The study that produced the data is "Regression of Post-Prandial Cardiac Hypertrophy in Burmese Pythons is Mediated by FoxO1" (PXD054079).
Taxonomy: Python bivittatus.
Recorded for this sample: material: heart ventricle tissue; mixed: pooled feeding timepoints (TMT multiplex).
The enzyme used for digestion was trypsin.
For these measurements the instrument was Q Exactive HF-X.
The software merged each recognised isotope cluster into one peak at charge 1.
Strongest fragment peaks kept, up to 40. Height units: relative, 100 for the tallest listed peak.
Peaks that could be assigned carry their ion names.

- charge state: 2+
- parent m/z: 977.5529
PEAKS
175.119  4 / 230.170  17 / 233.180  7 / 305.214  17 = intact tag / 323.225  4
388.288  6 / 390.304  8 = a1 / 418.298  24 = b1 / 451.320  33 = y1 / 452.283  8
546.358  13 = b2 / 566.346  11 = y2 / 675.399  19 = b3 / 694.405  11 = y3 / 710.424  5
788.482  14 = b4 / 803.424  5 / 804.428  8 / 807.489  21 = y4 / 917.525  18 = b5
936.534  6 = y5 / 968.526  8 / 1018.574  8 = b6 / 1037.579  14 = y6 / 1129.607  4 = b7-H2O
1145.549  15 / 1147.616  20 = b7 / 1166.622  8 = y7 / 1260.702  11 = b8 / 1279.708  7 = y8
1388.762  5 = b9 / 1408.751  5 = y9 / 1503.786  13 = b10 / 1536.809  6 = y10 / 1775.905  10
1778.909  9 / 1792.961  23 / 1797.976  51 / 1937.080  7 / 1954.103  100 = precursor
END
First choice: [+304.2071]-LQELETELQDK[+304.2071], 99%
PTMs: a TMTpro tag on the N-terminus and a TMTpro tag on K11
Monoisotopic mass: 1953.0916 Da
Backbone bonds with an ion: 10 of 10
Protein match: Homer protein homolog 2 (HOMER2, A0A9F5J372)
Taxon: Python bivittatus
Precursor neutral mass: 1953.091 Da
Residues the ladder does not order: none